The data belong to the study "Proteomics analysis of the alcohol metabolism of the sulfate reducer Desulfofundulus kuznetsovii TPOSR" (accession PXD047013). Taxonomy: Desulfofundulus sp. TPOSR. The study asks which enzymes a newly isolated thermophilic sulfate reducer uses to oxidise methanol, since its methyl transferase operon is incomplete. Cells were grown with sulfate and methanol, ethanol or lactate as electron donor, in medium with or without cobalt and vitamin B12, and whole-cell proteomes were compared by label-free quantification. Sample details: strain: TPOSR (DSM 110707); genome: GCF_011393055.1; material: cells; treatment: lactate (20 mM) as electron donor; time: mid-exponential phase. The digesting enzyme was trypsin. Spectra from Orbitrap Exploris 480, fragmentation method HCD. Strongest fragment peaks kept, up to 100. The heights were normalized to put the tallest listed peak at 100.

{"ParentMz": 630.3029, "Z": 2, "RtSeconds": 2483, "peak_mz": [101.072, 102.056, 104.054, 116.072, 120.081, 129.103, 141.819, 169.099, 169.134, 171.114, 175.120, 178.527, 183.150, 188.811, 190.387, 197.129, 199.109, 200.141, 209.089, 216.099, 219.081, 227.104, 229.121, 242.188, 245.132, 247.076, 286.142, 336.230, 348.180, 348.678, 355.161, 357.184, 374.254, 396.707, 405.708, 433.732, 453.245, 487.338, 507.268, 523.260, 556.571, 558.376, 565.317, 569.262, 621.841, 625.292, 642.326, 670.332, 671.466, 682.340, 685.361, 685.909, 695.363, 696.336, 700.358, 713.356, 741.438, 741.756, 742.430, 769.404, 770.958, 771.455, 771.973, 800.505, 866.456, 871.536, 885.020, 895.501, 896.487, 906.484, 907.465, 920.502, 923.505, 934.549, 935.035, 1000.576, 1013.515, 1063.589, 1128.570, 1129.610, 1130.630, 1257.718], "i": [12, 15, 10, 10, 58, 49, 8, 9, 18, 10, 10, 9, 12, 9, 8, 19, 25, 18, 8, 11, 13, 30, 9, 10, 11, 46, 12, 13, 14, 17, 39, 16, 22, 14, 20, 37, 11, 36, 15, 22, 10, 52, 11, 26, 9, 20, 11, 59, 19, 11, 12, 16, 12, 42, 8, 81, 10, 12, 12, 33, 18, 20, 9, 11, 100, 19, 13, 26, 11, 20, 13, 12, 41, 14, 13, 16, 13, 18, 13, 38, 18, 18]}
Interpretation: MDFPVFFNSR
Confidence in the match: near certain, 99%
Runners-up: none close
Modifications: none; Formula: C59H82N14O15S; Calculated monoisotopic mass: 1258.5805 Da; Bonds covered: 6 of 9; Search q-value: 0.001; Protein: Glycogen synthase (glgA, A0A1M6LL17); Residues: 64-73; Residues the ladder does not order: M1-D2, F7-S9
Peak annotations:
* 104.054 = imm M
* 120.081 = imm F
* 175.120 = y1
* 219.081 = a2
* 247.076 = b2
* 433.732 = y7^2
* 507.268 = y8^2
* 523.260 = y4
* 670.332 = y5
* 769.404 = y6
* 866.456 = y7
* 1013.515 = y8